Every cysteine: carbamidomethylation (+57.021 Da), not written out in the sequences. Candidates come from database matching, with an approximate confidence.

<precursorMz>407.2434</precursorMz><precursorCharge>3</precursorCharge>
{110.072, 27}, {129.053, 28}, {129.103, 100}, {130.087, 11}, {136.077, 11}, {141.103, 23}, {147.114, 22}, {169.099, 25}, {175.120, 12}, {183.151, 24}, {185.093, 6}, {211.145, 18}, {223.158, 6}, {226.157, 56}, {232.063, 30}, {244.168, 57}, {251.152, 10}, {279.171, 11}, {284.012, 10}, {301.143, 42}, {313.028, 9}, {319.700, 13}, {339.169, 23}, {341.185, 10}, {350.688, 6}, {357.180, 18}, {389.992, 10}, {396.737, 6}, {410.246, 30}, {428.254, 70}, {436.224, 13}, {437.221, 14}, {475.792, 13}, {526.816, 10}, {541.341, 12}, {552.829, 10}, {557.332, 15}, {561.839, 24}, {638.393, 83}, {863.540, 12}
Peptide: PATSPKPLPSPK
P(correct): 0.99
Molecular formula: C56H94N14O16; Calculated monoisotopic mass: 1218.6972 Da; Bond coverage: 9 of 11; Species: Homo sapiens
Peak assignments:
{110.072, 27} "n/a", {129.053, 28} "n/a", {129.103, 100} "y1-H2O", {130.087, 11} "y1-NH3", {136.077, 11} "n/a", {141.103, 23} "a2", {147.114, 22} "y1", {169.099, 25} "b2", {175.120, 12} "n/a", {183.151, 24} "PL-CO internal", {185.093, 6} "SP internal", {211.145, 18} "PL internal", {223.158, 6} "n/a", {226.157, 56} "y2-H2O", {232.063, 30} "n/a", {244.168, 57} "y2", {251.152, 10} "n/a", {279.171, 11} "n/a", {284.012, 10} "n/a", {301.143, 42} "n/a", {313.028, 9} "n/a", {319.700, 13} "y6++", {339.169, 23} "b4-H2O", {341.185, 10} "n/a", {350.688, 6} "n/a", {357.180, 18} "b4", {389.992, 10} "n/a", {396.737, 6} "b8++", {410.246, 30} "y4-H2O", {428.254, 70} "y4", {436.224, 13} "b5-H2O", {437.221, 14} "n/a", {475.792, 13} "y9++", {526.816, 10} "n/a", {541.341, 12} "y5", {552.829, 10} "y11-H2O++", {557.332, 15} "n/a", {561.839, 24} "y11++", {638.393, 83} "y6", {863.540, 12} "y8"

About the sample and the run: Sample: Homo sapiens. The enzyme used for digestion was trypsin. These are HCD spectra.